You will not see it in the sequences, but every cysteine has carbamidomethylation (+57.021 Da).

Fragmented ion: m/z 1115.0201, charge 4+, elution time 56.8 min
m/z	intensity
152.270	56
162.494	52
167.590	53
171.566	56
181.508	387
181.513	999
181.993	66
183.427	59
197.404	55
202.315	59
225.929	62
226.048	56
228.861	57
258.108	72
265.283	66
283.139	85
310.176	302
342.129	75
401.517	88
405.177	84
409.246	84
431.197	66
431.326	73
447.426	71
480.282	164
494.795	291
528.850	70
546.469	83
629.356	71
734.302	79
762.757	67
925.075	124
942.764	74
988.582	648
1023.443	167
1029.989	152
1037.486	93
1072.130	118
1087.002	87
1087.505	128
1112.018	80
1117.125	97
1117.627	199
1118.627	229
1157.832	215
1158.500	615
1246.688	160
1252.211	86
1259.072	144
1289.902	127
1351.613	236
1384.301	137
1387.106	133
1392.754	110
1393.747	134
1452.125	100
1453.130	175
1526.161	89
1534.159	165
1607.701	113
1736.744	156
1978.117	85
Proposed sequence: EIMKEKEPQPPNLDFEMDPEDEEMYFQEPGQLLAVYK, 60%
Assigned peaks:
310.176 y2
409.246 y3
480.282 y4
988.582 y9
494.795 y9^2
1117.627 y10
1392.754 y12
1453.130 y24-H2O^2
283.139 internal PGQ
342.129 internal DPE
405.177 internal FQE
1118.627 y10 iso1
1393.747 y12 iso1

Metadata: The sample was taken from Chlamydomonas reinhardtii. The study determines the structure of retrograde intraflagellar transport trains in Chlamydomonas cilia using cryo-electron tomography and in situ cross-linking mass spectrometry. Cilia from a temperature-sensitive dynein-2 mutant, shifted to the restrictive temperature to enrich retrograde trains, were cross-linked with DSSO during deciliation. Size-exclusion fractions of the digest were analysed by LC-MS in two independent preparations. Conditions of this sample: strain: CC-4422 (dhc1b-3, mt+); genotype: dhc1b-3 temperature-sensitive dynein-2 heavy chain mutant; material: cilia; treatment: 34 °C for 10 hours, in situ DSSO cross-linking; medium: Tris-acetate-phosphate (TAP); extract: DSSO cross-linked peptides, size exclusion chromatography fraction; fraction: SEC A4. Digestion of the proteins employed trypsin. Source instrument: Orbitrap Eclipse.